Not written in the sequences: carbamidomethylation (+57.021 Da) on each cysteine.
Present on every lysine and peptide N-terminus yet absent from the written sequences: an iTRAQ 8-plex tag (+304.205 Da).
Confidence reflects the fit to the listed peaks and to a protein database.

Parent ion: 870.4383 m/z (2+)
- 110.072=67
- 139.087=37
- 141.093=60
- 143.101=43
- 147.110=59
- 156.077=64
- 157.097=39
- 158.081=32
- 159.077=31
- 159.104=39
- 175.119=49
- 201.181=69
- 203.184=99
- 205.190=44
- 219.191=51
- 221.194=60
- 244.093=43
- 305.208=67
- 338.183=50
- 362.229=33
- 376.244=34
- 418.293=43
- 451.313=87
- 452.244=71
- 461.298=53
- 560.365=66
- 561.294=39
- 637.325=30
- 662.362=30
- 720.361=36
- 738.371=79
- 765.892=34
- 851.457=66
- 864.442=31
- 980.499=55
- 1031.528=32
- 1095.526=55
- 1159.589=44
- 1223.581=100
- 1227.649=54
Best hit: M(+15.99)QGTLEDQIISAN
Match probability: 99%
Modified residues: oxidation on M1; Precursor mass error: -5.4 ppm; Share of listed intensity explained: 27%; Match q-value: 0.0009; Observed mass: 1738.862 Da; Residues the ladder does not order: Q2-G3, I9-N13
Fragment assignments: b1 (452.244), b3 (637.325), b4-H2O (720.361), b4 (738.371), b5 (851.457), b6 (980.499), b7-CH4SO (1031.528), b7 (1095.526), b8-CH4SO (1159.589), b8 (1223.581)

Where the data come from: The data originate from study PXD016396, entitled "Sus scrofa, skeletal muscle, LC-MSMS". The biological source of the sample is Sus scrofa domesticus. Conditions of this sample: run type: fraction series; strain: Duroc x Landrace x Large White crossbred; material: longissimus dorsi skeletal muscle; multiplexed diets: control (1.31% lysine), lysine deficiency (0.83% lysine), lysine rescue, pooled reference; fraction: 10. The digest was prepared with trypsin. Run on Orbitrap Fusion, fragmented with HCD.